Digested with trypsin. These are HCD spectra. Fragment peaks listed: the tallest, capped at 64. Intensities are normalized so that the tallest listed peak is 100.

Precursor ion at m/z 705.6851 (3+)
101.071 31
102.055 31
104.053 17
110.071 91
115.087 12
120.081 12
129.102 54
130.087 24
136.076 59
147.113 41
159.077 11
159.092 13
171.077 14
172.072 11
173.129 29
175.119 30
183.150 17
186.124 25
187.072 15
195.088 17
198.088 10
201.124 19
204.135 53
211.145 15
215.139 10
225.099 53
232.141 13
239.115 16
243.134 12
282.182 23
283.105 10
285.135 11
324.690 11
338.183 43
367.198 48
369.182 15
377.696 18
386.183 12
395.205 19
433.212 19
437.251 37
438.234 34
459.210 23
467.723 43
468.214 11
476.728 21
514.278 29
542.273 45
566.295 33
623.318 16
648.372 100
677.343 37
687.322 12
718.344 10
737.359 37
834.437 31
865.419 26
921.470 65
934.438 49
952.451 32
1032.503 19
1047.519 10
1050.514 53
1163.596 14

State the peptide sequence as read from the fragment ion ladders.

A neutral mass of 2114.033 Da follows from the precursor at m/z 705.6851 with charge 3+.

The y series goes from the C-terminus, and its starting value is water plus a proton (19.018):
y1 147.113: +128.095 = K
y2 204.135: +57.022 = G
y3 367.198: +163.063 = Y
y4 438.234: +71.036 = A
y6 648.372: +210.138 = perhaps L/I + P (order unknown)
y ion 834.437: +186.065 = perhaps W, or A + D, or E + G (order unknown)
y ion 921.470: +87.033 = S
y ion 1050.514: +129.044 = E
y ion 1163.596: +113.082 = L/I
From: last y ion; to: whole peptide (MH+); difference: 951.44 = a stretch that the mass alone does not identify

In the b series, reading runs from the N-terminus and begins at a proton (1.007):
b2 225.099: +224.092 = perhaps H + S (order unknown)
b3 338.183: +113.084 = L/I
b4 437.251: +99.068 = V
b5 566.295: +129.044 = E
b6 623.318: +57.023 = G
b7 737.359: +114.041 = N
b8 865.419: +128.060 = Q
b9 952.451: +87.032 = S

Combined: <224.092>LVEGNQSLES<186.065><210.138>AYGK. These steps give only the mass of each gap. L stands for leucine or isoleucine, which have the same mass.

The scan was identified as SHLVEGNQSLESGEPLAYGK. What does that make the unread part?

224.092 Da is SH, whose residues add up to 224.091.
186.065 Da is GE, whose residues add up to 186.064.
210.138 Da is PL, whose residues add up to 210.137.
Calculated mass 2114.028 Da; observed 2114.033 Da.

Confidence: 0.99
Fragment annotation: 101.07 is immonium Q, 102.06 is immonium E, 110.07 is immonium H, 129.10 is y1-H2O, 130.09 is y1-NH3, 136.08 is immonium Y, 147.11 is y1, 159.08 is int. EG-CO, 172.07 is int. GN, 173.13 is int. SL-CO, 183.15 is int. PL-CO, 186.12 is y2-H2O, 187.07 is int. EG, 201.12 is int. SL, 204.14 is y2, 211.15 is int. PL, 215.14 is int. LE-CO, 225.10 is b2, 243.13 is int. LE, 282.18 is int. PLA, 324.69 is y6^2, 338.18 is b3, 367.20 is y3, 369.18 is b7^2, 433.21 is b8^2, 437.25 is b4, 438.23 is y4, 467.72 is b9-H2O^2, 468.21 is b9-NH3^2, 476.73 is b9^2, 566.30 is b5, 623.32 is b6, 648.37 is y6, 737.36 is b7, 834.44 is y8, 865.42 is b8, 921.47 is y9, 934.44 is b9-H2O, 952.45 is b9, 1032.50 is y10-H2O, 1047.52 is b10-H2O, 1050.51 is y10, 1163.60 is y11